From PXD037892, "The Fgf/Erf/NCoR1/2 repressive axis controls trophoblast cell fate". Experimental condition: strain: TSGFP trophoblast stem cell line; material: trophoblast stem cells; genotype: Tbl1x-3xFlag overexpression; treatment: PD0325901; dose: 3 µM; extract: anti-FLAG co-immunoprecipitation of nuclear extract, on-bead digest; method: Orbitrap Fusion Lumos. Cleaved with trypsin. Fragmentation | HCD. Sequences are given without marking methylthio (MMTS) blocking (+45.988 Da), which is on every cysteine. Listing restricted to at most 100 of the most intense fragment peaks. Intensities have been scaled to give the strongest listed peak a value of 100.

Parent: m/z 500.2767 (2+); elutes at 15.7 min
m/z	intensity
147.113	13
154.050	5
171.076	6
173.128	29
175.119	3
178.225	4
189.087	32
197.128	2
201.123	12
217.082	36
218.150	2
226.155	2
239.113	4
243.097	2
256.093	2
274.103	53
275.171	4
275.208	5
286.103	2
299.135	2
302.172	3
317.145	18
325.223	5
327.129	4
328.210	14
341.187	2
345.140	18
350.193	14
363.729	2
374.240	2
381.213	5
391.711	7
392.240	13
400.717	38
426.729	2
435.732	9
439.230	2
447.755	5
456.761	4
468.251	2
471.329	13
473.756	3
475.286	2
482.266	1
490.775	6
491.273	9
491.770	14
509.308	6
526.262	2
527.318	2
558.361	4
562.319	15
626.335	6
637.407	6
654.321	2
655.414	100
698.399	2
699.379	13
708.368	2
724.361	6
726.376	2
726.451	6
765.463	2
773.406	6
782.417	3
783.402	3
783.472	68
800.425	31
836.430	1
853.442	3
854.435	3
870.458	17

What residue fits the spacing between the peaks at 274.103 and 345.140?
For a gap of 71.037, the match is alanine (A), with residue mass 71.037.

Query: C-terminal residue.
K = lysine.

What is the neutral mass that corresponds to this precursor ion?
Multiplying (m/z − 1.00728) by 2 gives a neutral mass of 998.539 Da.

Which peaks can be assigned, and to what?
147.113 is y1 +K, 275.208 is y2 +K, 471.329 is y4 +PV, 558.361 is y5 +S, 655.414 is y6 +P, 328.210 is y6²⁺, 726.451 is y7 +A, 363.729 is y7²⁺, 783.472 is y8 +G, 392.240 is y8²⁺, 456.761 is y9²⁺ +E, 217.082 is b2 +SE, 274.103 is b3 +G, 345.140 is b4 +A, 853.442 is b9, 637.407 is y6-H2O, 765.463 is y8-H2O, 447.755 is y9-H2O²⁺, 256.093 is b3-H2O, 327.129 is b4-H2O, 189.087 is a2, 317.145 is a4, 491.273 is precursor-H2O²⁺, 197.128 is int PV, 325.223 is int PVK, 381.213 is int PSPV, 509.308 is int PSPVK

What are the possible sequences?
1) SEGAPSPVKK (very strong)
Further peaks fit a co-eluting peptide: SITHSTVGAK/2 at m/z 500.77, with 201.123 is b2, 218.150 is y2, 275.171 is y3, 302.172 is b3, 374.240 is y4, 439.230 is b4, 475.286 is y5, 526.262 is b5, 562.319 is y6, 699.379 is y7, 726.376 is b7, 783.402 is b8, 800.425 is y8, 854.435 is b9